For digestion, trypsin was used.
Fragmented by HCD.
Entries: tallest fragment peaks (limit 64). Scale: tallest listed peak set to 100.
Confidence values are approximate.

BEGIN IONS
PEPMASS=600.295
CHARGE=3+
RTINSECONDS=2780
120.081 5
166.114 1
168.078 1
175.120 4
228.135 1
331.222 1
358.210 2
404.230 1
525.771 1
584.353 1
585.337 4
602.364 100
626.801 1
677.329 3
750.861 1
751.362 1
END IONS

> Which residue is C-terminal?
Residue: arginine (R).

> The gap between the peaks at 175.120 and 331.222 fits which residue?
The two peaks differ by 156.102; this matches arginine (R), residue mass 156.101.

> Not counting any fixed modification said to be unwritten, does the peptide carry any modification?
Nope.

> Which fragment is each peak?
  120.081 F immonium
  166.114 y2++
  168.078 b2-H2O
  175.120 y1
  331.222 y2
  404.230 y6++
  525.771 y8++
  626.801 y10++
  677.329 y11++
  750.861 y12++
  751.362 y12++ M+1

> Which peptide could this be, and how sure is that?
QGLFTSDQDLFTDRR (confidence 0.99)

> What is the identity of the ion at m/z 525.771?
Assignment for m/z 525.771: y8++, i.e. the last 8 residues (QDLFTDRR), charge 2+.